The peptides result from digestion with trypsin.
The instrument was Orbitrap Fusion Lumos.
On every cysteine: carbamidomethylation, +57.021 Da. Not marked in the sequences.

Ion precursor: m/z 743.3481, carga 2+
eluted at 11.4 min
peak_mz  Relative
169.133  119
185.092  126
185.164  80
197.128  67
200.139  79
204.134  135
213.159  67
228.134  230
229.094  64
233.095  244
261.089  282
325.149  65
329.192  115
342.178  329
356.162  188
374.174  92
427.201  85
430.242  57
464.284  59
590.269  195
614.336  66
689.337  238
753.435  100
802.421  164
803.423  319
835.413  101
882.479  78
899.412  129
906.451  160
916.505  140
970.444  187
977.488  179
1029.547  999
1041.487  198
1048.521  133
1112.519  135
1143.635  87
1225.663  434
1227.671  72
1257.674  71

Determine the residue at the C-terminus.
It is lysine (K).

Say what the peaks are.
y2 at 204.134; a2 at 233.095; b2 at 261.089; b3-H2O at 356.162; b3 at 374.174; b4-H2O at 427.201; y4 at 464.284; y7-CH4SO at 835.413; y7 at 899.412; y8-CH4SO at 906.451; y8 at 970.444; y9-CH4SO at 977.488; y9 at 1041.487; y10-CH4SO at 1048.521; y10 at 1112.519

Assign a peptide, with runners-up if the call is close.
EMLAAACQM[Oxidation]FLGK
Est. probability: 99%

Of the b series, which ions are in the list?
b2 and b3.

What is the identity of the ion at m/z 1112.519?
You are looking at y10 at m/z 1112.519, which corresponds to the last 10 residues (AAACQMFLGK), charge 1+.

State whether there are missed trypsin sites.
There are none.

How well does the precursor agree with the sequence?
Theoretical m/z = 743.3486, thus error = -0.6 ppm.